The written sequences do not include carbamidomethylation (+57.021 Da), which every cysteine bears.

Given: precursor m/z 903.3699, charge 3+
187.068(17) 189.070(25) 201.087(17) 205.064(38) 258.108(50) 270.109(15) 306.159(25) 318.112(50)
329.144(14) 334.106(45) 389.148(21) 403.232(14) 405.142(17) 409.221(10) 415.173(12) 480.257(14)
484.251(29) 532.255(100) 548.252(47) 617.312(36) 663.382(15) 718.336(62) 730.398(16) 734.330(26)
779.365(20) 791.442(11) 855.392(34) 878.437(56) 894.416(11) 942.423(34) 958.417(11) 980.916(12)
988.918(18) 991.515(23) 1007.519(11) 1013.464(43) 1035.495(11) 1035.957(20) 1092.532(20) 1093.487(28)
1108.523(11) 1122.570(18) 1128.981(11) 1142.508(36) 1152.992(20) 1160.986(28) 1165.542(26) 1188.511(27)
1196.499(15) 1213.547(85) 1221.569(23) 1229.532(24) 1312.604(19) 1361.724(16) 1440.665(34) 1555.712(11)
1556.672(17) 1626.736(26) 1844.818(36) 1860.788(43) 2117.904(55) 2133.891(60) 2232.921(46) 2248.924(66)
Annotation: y2 at 306.159; y4 at 532.255; y5 at 718.336; y6 at 855.392; y7 at 942.423; y8 at 1013.464; y9 at 1142.508; y10 at 1213.547; y11 at 1312.604; y12 at 1440.665; y13 at 1555.712; y14 at 1626.736; y16 at 1844.818; y19 at 2117.904; y20 at 2232.921; b2 at 205.064; b3 at 334.106; b4 at 405.142; y10-NH3 at 1196.499; b3-CH4SO at 270.109; int(EA) at 201.087; int(GEA) at 258.108; int(MAD) at 318.112; int(GEAA) at 329.144
Peptide matches:
  M[Oxidation]GEAADGTDSMADQVAEASHWPEMR, likely
  MGEAADGTDSM[Oxidation]ADQVAEASHWPEMR, unlikely
Protein match: Diphosphomevalonate decarboxylase (SMACR_03607, A0A8S8ZZ78); Organism: Sordaria macrospora

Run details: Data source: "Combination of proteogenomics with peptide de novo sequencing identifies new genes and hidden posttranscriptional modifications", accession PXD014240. The specimen is from Sordaria macrospora. The protease used was trypsin.